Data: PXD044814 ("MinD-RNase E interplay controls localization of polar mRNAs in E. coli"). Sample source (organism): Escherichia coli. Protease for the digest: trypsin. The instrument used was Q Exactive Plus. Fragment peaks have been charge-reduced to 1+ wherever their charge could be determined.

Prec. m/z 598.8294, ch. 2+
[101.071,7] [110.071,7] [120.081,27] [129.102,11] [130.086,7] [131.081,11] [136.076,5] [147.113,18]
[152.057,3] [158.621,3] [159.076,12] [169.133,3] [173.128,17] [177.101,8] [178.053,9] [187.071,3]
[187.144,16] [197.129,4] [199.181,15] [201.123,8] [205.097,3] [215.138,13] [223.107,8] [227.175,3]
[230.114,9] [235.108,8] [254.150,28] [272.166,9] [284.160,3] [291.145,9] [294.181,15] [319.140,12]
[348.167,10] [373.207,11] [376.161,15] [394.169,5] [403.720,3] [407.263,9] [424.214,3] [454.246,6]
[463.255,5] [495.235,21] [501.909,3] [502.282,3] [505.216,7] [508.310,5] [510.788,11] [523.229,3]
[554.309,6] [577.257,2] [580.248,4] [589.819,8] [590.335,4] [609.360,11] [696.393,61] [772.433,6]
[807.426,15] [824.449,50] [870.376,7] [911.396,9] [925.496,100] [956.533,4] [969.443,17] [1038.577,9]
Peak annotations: 147.113 y1; 294.181 y2; 407.263 y3; 508.310 y4; 609.360 y5; 696.393 y6; 824.449 y7; 925.496 y8; 463.255 y8++; 1038.577 y9; 159.076 b2; 373.207 b4; 129.102 y1-H2O; 130.086 y1-NH3; 807.426 y7-NH3; 403.720 y7-H2O++; 454.246 y8-H2O++; 510.788 y9-H2O++; 554.309 y10-H2O++; 254.150 b3-H2O; 131.081 a2; 589.819 p-H2O++; 173.128 internal SL-CO; 187.144 internal LT-CO; 197.129 internal LT-H2O; 201.123 internal SL; 215.138 internal LT; 230.114 internal TQ; 101.071 Imm-Q; 120.081 Imm-F
Peptide: ASLTQSTTLFK
Probability: 99%
PTMs: none; Chemical formula: C53H89N13O18; Theoretical neutral mass: 1195.6449 Da; Share of listed intensity explained: 69%; Protein match: Methyl-accepting chemotaxis protein IV (tap, P07018); Order not fixed by the main ion series: A1-S2